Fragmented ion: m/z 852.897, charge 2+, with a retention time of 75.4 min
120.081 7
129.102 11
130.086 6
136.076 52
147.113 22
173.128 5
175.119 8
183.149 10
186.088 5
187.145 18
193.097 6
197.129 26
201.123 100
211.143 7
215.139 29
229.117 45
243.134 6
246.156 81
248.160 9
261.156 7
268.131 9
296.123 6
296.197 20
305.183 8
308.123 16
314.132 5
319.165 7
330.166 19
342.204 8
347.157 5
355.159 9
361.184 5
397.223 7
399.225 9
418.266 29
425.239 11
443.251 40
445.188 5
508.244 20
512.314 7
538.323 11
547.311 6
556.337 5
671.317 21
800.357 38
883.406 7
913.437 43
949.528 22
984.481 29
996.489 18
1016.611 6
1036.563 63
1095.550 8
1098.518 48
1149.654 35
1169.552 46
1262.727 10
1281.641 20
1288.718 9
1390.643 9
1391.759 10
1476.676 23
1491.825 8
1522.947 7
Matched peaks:
175.119  y_1
246.156  y_2
361.184  y_3
508.244  y_4
671.317  y_5
800.357  y_6
913.437  y_7
984.481  y_8
1098.518  y_9
1169.552  y_10
1476.676  y_13
229.117  b_2
355.159  b_4-H2O
201.123  a_2
186.088  int AN
215.139  int LE-CO
243.134  int LE
308.123  int SGY
120.081  immonium F
136.076  immonium Y
Proposed peptides:
  DISGYANALEYFDAR | 0.99
Modified residues: none
Chemical formula: C76H109N19O26
Calculated mass: 1703.7791 Da
Explained intensity: 52%
Bond coverage: 11 of 14
Protein: Phosphopentomutase (deoB, P56195)
Position in protein: 314-328
Protein's organism: Helicobacter pylori
Measured neutral mass: 1703.779 Da
Order not shown by the fragments: D1-I2, S3-Y5

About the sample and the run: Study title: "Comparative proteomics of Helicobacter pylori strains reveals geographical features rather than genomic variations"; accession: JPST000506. Sample conditions: organism: Helicobacter pylori. The proteins were cleaved with trypsin.